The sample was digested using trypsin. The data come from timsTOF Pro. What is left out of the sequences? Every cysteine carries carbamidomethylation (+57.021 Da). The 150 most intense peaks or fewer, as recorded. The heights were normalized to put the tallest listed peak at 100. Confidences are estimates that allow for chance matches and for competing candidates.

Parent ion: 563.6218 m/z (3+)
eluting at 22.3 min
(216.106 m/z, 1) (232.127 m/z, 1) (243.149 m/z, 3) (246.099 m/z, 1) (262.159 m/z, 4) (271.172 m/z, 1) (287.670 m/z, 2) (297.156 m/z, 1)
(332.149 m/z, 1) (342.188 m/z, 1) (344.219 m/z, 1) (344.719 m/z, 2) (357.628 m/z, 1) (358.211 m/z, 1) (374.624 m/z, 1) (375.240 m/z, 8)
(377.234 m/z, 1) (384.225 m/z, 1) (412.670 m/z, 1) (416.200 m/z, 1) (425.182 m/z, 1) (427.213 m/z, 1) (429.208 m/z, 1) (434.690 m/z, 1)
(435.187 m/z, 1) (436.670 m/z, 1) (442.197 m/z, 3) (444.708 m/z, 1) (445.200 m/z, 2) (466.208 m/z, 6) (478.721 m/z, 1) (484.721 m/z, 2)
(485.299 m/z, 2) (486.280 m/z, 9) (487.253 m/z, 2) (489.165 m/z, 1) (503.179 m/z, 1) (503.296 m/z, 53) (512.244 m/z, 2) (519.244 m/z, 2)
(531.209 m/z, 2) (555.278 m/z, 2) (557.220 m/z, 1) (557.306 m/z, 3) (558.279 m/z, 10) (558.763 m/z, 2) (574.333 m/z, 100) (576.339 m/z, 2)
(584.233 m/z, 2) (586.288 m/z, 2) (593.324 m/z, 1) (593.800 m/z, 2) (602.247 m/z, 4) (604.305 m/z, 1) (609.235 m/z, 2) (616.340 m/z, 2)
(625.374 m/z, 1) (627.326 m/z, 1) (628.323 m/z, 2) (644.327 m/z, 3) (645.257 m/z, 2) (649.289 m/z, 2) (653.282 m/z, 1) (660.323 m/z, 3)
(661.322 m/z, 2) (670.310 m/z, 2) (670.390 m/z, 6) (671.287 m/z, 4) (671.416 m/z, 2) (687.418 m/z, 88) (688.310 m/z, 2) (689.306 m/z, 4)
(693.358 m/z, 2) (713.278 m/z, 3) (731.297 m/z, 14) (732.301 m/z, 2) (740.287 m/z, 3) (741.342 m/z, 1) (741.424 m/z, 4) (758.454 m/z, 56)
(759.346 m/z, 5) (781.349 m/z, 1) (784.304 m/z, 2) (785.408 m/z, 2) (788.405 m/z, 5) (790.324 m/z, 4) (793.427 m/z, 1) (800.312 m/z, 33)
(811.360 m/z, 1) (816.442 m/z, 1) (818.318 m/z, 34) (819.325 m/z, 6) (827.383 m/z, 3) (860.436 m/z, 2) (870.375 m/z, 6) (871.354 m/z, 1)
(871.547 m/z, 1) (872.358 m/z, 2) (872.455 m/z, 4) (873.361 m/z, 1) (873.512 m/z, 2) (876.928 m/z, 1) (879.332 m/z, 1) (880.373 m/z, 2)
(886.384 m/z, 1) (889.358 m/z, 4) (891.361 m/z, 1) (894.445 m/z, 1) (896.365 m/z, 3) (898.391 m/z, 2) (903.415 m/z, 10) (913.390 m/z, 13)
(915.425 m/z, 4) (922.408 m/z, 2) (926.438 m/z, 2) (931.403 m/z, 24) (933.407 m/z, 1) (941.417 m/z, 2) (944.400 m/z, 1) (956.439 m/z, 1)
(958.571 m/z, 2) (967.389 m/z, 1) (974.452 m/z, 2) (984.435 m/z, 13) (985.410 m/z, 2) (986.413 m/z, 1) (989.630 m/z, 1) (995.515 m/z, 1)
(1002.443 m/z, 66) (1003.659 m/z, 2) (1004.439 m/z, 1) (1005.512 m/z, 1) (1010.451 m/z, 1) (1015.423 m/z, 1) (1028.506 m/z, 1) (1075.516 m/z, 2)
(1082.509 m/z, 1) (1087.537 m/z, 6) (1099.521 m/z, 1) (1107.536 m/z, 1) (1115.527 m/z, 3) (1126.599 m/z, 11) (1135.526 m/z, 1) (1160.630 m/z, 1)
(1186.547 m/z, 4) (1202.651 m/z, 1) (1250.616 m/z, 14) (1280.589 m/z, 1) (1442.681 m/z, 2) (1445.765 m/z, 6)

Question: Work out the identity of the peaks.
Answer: 375.240: y3, 503.296: y4, 574.333: y5, 287.670: y5²⁺, 687.418: y6, 758.454: y7, 871.547: y8, 958.571: y9, 1202.651: y11, 1445.765: y13, 602.247: b5, 818.318: b7, 931.403: b8, 466.208: b8²⁺, 1002.443: b9, 1115.527: b10, 358.211: y3-NH3, 243.149: y4-H2O²⁺, 557.306: y5-NH3, 670.390: y6-NH3, 741.424: y7-NH3, 584.233: b5-H2O, 713.278: b6-H2O, 800.312: b7-H2O, 913.390: b8-H2O, 984.435: b9-H2O, 985.410: b9-NH3, 790.324: a7, 903.415: a8, 974.452: a9, 1087.537: a10, 384.225: internal ALAQ, 819.325: b7 13C, 986.413: b9-NH3 13C

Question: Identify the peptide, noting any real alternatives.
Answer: NEDKDESLALAQLSR
Confidence: 0.99
Lower-ranked matches: none in contention

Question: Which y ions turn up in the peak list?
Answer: y3, y4, y5, y6, y7, y8, y9, y11 and y13.